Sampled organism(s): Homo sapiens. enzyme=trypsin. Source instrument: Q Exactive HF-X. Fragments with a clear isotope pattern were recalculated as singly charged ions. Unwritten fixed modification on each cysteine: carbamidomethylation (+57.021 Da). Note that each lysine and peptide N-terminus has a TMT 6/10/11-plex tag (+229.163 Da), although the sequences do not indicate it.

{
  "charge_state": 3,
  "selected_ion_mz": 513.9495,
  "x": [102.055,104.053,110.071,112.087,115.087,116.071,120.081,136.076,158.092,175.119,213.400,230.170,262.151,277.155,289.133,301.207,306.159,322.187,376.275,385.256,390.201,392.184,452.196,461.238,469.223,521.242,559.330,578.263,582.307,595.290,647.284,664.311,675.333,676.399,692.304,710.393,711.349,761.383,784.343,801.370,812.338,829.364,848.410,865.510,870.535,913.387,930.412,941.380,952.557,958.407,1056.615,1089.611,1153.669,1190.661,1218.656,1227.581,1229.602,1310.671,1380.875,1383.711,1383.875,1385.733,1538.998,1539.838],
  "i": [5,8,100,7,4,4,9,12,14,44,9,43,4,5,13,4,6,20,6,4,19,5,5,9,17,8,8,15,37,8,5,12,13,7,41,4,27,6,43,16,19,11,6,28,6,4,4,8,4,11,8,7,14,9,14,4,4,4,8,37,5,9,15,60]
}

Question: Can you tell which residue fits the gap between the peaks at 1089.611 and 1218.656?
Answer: The gap equals 129.045 and corresponds to glutamate (E), which has a residue mass of 129.043.

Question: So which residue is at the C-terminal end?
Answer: Arginine, i.e. R.

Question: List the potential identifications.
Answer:
  ACVDGKEFR - 99%

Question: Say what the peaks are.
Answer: 1539.838 [p], 175.119 [y1], 230.170 [tag ion], 865.510 [y5], 322.187 [y2], 1218.656 [b7], 158.092 [y1-17], 675.333 [b4], 461.238 [b2], 120.081 [imm(F)], 1190.661 [a7], 1089.611 [b6], 112.087 [imm(R-17)], 102.055 [imm(E)], 301.207 [b1]

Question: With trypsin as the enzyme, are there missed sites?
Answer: Missed sites: 1, after K6.

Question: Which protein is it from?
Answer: Clathrin heavy chain 1 (CLTC, Q00610), residues 1259 to 1267.